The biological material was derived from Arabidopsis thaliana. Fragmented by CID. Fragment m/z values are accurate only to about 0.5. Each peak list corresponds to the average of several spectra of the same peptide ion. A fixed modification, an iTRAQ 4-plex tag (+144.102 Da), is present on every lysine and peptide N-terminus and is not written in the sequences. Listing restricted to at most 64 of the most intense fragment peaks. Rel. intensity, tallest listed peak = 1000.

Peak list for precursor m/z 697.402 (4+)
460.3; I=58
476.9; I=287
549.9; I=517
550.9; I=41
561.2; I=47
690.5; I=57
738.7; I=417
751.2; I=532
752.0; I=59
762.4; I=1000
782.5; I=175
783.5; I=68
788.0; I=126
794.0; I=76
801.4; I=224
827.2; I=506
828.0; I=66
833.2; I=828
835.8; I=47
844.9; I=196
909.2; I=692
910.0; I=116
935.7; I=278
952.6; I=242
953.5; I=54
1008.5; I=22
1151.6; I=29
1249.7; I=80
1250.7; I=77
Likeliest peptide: GPITIGVTSGASTPDKVVEDALVK
Chance of being right: 90%
Modifications: only the fixed ones
Elemental formula: C115[13C]9H212N29[15N]3O39
Calculated monoisotopic mass: 2785.5802 Da
Matched intensity: 42%
Bond coverage: 5 of 23
From protein: 4-hydroxy-3-methylbut-2-enyl diphosphate reductase, chloroplastic (ISPH, Q94B35)
Residues: 430-453
Assigned peaks:
- b_11++, 549.9
- y_11++, 751.2
- b_7+, 782.5
- b_7+ 13C, 783.5
- y_12++ or y_6-NH3+, 801.4
- y_13++, 844.9
- y_15++, 909.2
- b_17++, 935.7
- y_16++ or b_9-H2O+, 952.6